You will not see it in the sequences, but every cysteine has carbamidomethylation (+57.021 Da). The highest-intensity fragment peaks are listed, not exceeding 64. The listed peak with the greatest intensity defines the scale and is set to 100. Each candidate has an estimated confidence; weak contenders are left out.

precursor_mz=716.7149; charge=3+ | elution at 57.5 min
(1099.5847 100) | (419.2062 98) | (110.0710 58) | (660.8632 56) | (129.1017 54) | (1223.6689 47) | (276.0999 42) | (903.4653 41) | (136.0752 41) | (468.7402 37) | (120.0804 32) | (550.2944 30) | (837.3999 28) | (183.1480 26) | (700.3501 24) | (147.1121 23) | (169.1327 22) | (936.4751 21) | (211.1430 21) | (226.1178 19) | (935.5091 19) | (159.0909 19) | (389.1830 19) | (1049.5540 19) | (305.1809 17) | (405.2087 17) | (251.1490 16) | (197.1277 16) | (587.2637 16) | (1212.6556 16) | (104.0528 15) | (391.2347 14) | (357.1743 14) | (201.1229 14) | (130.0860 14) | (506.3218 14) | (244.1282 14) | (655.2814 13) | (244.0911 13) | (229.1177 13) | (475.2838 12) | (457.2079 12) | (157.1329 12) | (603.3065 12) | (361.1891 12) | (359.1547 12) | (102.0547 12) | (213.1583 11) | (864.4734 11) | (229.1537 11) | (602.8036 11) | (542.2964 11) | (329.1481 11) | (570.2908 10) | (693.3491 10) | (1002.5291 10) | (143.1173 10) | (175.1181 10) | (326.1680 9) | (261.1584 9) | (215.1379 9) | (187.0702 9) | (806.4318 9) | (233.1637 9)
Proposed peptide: DKDLDIHVIPVWNQGITGK
Confidence in the match: 0.90
Could also be: none in contention
Modifications: none; Formula: C97H154N26O29; Calculated monoisotopic mass: 2147.1375 Da; Precursor error: -6.8 ppm; Matched intensity: 60%; Cleavages seen: 12 of 18; Order not fixed by the main ion series: D1-K2, L4-D5, W12-Q14, G15-I16, T17-G18
Peak labels:
(1099.5847 100) <y10> | (419.2062 98) <b7^2+> | (110.0710 58) <Imm-H> | (660.8632 56) <?> | (129.1017 54) <y1-H2O> | (1223.6689 47) <?> | (276.0999 42) <?> | (903.4653 41) <y8> | (136.0752 41) <?> | (468.7402 37) <b8^2+> | (120.0804 32) <?> | (550.2944 30) <y10^2+> | (837.3999 28) <b7> | (183.1480 26) <internal IP-CO> | (700.3501 24) <b6> | (147.1121 23) <y1> | (169.1327 22) <internal PV-CO> | (936.4751 21) <b8> | (211.1430 21) <internal IP> | (226.1178 19) <b2-H2O> | (935.5091 19) <?> | (159.0909 19) <Imm-W> | (389.1830 19) <?> | (1049.5540 19) <b9> | (305.1809 17) <y3> | (405.2087 17) <?> | (251.1490 16) <internal IH> | (197.1277 16) <internal PV> | (587.2637 16) <b5> | (1212.6556 16) <y11> | (104.0528 15) <?> | (391.2347 14) <?> | (357.1743 14) <?> | (201.1229 14) <y4-NH3^2+> | (130.0860 14) <y1-NH3> | (506.3218 14) <?> | (244.1282 14) <b2> | (655.2814 13) <?> | (244.0911 13) <?> | (229.1177 13) <internal DL> | (475.2838 12) <y5> | (457.2079 12) <?> | (157.1329 12) <?> | (603.3065 12) <?> | (361.1891 12) <?> | (359.1547 12) <b3> | (102.0547 12) <?> | (213.1583 11) <internal VI> | (864.4734 11) <?> | (229.1537 11) <?> | (602.8036 11) <?> | (542.2964 11) <?> | (329.1481 11) <?> | (570.2908 10) <?> | (693.3491 10) <?> | (1002.5291 10) <y9> | (143.1173 10) <?> | (175.1181 10) <?> | (326.1680 9) <?> | (261.1584 9) <?> | (215.1379 9) <internal IT> | (187.0702 9) <?> | (806.4318 9) <?> | (233.1637 9) <?>

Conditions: Sample origin: Actinia fragacea. Sample conditions: extract: SDT buffer protein extract, trypsin digest. The peptides come from proteins digested with trypsin. Analysis was carried out on Q Exactive HF.